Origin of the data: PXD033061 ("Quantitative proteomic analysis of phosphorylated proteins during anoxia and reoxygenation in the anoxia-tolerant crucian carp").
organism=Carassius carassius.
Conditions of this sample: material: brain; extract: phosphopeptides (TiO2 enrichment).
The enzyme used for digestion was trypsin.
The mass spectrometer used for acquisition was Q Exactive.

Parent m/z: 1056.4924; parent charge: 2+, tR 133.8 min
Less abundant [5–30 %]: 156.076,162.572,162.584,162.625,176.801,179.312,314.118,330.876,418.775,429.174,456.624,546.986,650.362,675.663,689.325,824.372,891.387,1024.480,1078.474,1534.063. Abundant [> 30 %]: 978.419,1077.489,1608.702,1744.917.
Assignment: GILGYTEDSVVSSDFIGDTH (90%)
Modifications: none
Chemical formula: C92H138N22O35
Theoretical neutral mass: 2110.9695 Da
Precursor mass error: +0.4 ppm
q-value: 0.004
Precursor neutral mass: 2110.970 Da
Termini: one end was not made by the enzyme
Order taken from the database: G1-Y5, T6-V10, S13-D14, F15-I16, G17-T19
Fragment annotation: {"y1": 156.076, "y4": 429.174, "y6": 689.325, "y8": 891.387, "y9": 978.419, "y10": 1077.489, "y15": 1608.702}